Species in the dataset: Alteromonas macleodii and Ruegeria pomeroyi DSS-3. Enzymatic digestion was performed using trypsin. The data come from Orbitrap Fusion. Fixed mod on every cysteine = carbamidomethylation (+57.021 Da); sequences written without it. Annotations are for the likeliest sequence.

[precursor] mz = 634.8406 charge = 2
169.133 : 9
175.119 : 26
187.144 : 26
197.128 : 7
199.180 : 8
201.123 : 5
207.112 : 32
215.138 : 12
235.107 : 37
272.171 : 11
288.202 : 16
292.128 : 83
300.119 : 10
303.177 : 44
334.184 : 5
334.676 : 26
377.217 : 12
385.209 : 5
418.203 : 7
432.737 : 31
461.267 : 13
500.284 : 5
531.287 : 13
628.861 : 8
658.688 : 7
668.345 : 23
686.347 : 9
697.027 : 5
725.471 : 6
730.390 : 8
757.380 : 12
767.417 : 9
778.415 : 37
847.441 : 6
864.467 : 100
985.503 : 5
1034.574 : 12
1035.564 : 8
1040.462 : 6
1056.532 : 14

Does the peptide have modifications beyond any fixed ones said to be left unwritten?
No reportable modification.

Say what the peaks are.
[(175.119, "y1 +R"), (303.177, "y3 +GA"), (418.203, "y4 +D"), (531.287, "y5 +L"), (668.345, "y6 +H"), (334.676, "y6++"), (767.417, "y7 +V"), (864.467, "y8 +P"), (432.737, "y8++"), (1034.574, "y10 +GL"), (235.107, "b2 +AY"), (292.128, "b3 +G"), (847.441, "y8-NH3"), (207.112, "a2"), (169.133, "int PV-CO"), (197.128, "int PV"), (334.184, "int PVH")]

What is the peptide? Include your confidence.
AYGLPVHLDGAR, probability 99%

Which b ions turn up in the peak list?
b2 and b3.